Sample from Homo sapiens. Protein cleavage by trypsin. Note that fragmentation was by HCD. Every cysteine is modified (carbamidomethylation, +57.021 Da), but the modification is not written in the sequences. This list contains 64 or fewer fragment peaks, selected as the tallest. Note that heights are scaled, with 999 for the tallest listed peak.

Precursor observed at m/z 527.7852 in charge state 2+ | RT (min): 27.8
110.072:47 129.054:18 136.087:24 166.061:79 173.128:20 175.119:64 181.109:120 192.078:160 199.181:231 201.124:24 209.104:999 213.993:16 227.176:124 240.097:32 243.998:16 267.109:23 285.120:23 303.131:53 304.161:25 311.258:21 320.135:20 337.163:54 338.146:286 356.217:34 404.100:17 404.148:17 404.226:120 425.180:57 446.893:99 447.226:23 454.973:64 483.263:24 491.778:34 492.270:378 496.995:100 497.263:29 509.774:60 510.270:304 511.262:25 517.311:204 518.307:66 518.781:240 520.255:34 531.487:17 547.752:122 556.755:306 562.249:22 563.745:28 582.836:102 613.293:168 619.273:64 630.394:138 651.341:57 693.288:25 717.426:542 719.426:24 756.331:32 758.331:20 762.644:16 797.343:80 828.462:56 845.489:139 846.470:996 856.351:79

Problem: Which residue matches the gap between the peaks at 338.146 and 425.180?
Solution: The match is serine (S): gap 87.034, residue mass 87.032.

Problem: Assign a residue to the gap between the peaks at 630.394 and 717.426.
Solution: Subtraction gives 87.032, which matches the residue mass of serine (S) (87.032).

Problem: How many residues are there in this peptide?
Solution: 9 amino acid residues.

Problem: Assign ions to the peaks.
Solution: 175.119 (y1 +R); 404.226 (y3 +TQ); 517.311 (y4 +L); 630.394 (y5 +I); 717.426 (y6 +S); 846.470 (y7 +Q[+0.9840]); 492.270 (y8++ +H); 209.104 (b2 +AH); 338.146 (b3 +Q[+0.9840]); 425.180 (b4 +S); 651.341 (b6 +IL); 828.462 (y7-H2O); 483.263 (y8-H2O++); 320.135 (b3-H2O); 520.255 (b5-H2O); 181.109 (a2); 518.781 (precursor-H2O++); 173.128 (internal-SI-CO); 199.181 (internal-IL-CO); 201.124 (internal-SI); 227.176 (internal-IL); 267.109 (internal-HQ[+0.9840]); 110.072 (H immonium)

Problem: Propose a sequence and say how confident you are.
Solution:
1. AHQ[+0.9840]SILTQR (almost certain)

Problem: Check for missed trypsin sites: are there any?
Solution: None present.

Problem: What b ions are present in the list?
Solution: b2, b3, b4 and b6.

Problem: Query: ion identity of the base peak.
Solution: The peak at m/z 209.104 is b2: the first 2 residues (AH), charge 1+.

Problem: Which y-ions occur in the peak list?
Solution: y1, y3, y4, y5, y6, y7 and y8.